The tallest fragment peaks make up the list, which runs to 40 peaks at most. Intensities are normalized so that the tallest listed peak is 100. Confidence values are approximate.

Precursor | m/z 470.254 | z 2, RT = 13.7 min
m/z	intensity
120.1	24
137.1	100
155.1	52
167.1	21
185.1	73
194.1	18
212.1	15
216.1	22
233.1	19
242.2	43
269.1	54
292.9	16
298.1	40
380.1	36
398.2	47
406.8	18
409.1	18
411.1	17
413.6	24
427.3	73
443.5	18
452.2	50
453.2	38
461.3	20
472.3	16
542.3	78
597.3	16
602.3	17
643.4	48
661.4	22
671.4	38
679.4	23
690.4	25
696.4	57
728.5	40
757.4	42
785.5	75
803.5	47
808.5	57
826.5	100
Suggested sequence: IFR[Label:13C(6)15N(4)]DEGGK[Label:13C(6)15N(2)] (confidence 99%)
Modified residues: a heavy SILAC label on R3 and a heavy SILAC label on K8; Chemical formula: C28[13C]12H64N6[15N]6O13; Theoretical neutral mass: 938.4940 Da; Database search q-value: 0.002; From protein: ADP/ATP translocase 3 (SLC25A6, P12236); Organism: Homo sapiens; Order not fixed by the main ion series: none
Fragment annotation: 155.1 -> y1 | 212.1 -> y2 | 269.1 -> y3 | 398.2 -> y4 | 679.4 -> y6 | 826.5 -> y7 | 427.3 -> b3 | 542.3 -> b4 | 671.4 -> b5 | 728.5 -> b6 | 785.5 -> b7 | 137.1 -> y1-H2O | 194.1 -> y2-H2O | 661.4 -> y6-H2O | 233.1 -> a2 | 461.3 -> precursor-H2O 2+ | 120.1 -> immonium F

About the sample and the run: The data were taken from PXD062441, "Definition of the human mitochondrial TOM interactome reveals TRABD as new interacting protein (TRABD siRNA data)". The analysed material came from Homo sapiens. Recorded for this sample: strain: HEK293 Flp-In T-REx; material: whole cell lysate; medium: SILAC DMEM high glucose with 10% dialyzed FBS; time: 72 h after siRNA transfection; silac mix: TRABD siRNA versus non-targeting siRNA. The digestion used trypsin. Fragmentation by HCD; spectra measured on Orbitrap Ascend. Fragments were measured at unit resolution, so match them within 0.5 m/z.